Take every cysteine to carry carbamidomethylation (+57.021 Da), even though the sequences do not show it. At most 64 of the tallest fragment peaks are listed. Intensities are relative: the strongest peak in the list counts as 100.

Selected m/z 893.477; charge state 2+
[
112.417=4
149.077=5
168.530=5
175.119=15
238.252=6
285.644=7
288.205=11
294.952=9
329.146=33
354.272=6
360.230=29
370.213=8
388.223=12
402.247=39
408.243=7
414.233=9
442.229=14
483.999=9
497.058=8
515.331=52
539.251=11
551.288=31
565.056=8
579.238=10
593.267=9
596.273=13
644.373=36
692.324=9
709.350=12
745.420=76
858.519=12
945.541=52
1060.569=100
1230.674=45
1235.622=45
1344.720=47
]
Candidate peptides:
* VDNLNGLDSLTELNLR (99%)
Mods: none | Molecular formula: C75H128N22O28 | Monoisotopic mass: 1784.9268 Da | Cleavages seen: 12 of 15 | Source protein: Leucine-rich repeat-containing protein 49 (LRRC49, Q8IUZ0) | Location: 215-230
Peak identities: 175.119 = y1+ | 288.205 = y2+ | 329.146 = b3+ | 402.247 = y3+ | 414.233 = a4+ | 442.229 = b4+ | 515.331 = y4+ | 539.251 = b5-NH3+ | 596.273 = b6-NH3+ | 644.373 = y5+ | 709.350 = b7-NH3+ | 745.420 = y6+ | 858.519 = y7+ | 945.541 = y8+ | 1060.569 = y9+ | 1230.674 = y11+ | 1344.720 = y12+

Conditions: Taxonomy: Homo sapiens. How were the ions fragmented? By HCD.